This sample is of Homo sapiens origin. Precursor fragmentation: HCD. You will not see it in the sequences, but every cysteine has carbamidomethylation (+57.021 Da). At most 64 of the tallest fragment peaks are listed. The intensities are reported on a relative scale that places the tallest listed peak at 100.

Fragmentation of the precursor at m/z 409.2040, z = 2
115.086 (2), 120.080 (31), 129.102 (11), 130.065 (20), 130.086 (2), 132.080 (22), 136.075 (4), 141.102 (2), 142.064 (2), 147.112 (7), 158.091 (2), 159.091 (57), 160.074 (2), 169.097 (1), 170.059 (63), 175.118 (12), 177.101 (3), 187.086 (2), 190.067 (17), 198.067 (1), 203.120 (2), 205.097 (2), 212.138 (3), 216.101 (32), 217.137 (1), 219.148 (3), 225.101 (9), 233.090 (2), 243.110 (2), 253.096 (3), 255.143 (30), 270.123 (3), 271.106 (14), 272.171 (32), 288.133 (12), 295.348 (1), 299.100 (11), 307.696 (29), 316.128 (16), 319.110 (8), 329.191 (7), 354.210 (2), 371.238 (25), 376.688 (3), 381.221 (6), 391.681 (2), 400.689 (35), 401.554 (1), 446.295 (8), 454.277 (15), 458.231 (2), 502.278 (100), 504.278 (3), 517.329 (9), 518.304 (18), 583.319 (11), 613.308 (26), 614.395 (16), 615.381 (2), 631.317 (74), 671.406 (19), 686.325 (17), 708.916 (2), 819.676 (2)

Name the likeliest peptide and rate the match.
WEMVPR (near certain)

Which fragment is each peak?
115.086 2 unassigned
120.080 31 unassigned
129.102 11 unassigned
130.065 20 unassigned
130.086 2 unassigned
132.080 22 unassigned
136.075 4 unassigned
141.102 2 unassigned
142.064 2 unassigned
147.112 7 unassigned
158.091 2 y1-NH3
159.091 57 imm W
160.074 2 unassigned
169.097 1 unassigned
170.059 63 unassigned
175.118 12 y1
177.101 3 unassigned
187.086 2 unassigned
190.067 17 unassigned
198.067 1 unassigned
203.120 2 unassigned
205.097 2 unassigned
212.138 3 unassigned
216.101 32 unassigned
217.137 1 unassigned
219.148 3 unassigned
225.101 9 unassigned
233.090 2 unassigned
243.110 2 unassigned
253.096 3 unassigned
255.143 30 y2-NH3
270.123 3 unassigned
271.106 14 unassigned
272.171 32 y2
288.133 12 a2
295.348 1 unassigned
299.100 11 unassigned
307.696 29 unassigned
316.128 16 b2
319.110 8 unassigned
329.191 7 unassigned
354.210 2 y3-NH3
371.238 25 y3
376.688 3 unassigned
381.221 6 unassigned
391.681 2 unassigned
400.689 35 prec-NH3(2+)
401.554 1 unassigned
446.295 8 unassigned
454.277 15 unassigned
458.231 2 unassigned
502.278 100 y4
504.278 3 unassigned
517.329 9 unassigned
518.304 18 unassigned
583.319 11 unassigned
613.308 26 y5-H2O
614.395 16 unassigned
615.381 2 unassigned
631.317 74 y5
671.406 19 unassigned
686.325 17 unassigned
708.916 2 unassigned
819.676 2 unassigned

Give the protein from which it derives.
Starch-binding domain-containing protein 1 (STBD1, O95210), residues 203 to 208.

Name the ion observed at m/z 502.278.
For m/z 502.278, the assignment is y4: the last 4 residues (MVPR), charge 1+.

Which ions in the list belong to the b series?
b2.